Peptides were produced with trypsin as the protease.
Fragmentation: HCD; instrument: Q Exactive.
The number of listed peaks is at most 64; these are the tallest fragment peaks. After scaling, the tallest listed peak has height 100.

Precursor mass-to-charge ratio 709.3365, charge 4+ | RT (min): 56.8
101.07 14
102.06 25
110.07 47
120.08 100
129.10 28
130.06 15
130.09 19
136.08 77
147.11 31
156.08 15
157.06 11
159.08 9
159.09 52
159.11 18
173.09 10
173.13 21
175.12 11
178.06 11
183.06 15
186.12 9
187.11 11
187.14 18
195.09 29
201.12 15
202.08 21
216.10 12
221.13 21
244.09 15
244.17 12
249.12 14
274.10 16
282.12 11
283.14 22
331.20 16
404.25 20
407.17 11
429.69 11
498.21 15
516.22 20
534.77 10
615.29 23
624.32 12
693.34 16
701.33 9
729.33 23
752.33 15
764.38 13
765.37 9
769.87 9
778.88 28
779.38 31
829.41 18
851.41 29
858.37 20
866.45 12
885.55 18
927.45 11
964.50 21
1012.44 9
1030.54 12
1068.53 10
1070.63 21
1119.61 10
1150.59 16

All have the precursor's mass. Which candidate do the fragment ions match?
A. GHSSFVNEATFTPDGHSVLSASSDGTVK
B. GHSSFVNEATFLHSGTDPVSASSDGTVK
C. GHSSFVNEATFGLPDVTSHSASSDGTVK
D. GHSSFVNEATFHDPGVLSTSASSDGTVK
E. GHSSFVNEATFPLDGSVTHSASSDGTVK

It is A, GHSSFVNEATFTPDGHSVLSASSDGTVK. The matched b and y ions number 16 for A, 13 for B, 13 for C, 13 for D and 13 for E.

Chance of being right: 99%
Marked peaks:
120.08	F immonium
110.07	H immonium
147.11	y1
779.38	y16 2+ isotope
195.09	b2
851.41	y9
129.10	y1-H2O
778.88	y16 2+
102.06	E immonium
729.33	b7
615.29	b6
221.13	internal-TF-CO
173.13	internal-LS-CO
964.50	y10
858.37	b8
404.25	y4
516.22	b5
130.09	y1-NH3
159.11	internal-SV-CO
829.41	y17 2+
274.10	internal-DGT
1150.59	y12
693.34	y7
201.12	internal-LS
498.21	b5-H2O
244.09	internal-NE
249.12	internal-TF
764.38	y8
216.10	internal-NE-CO
187.11	internal-SV
429.69	b8 2+
282.12	b3
407.17	internal-PDGH
173.09	internal-AT
159.08	internal-SA
1012.44	b10-H2O
769.87	y16-H2O 2+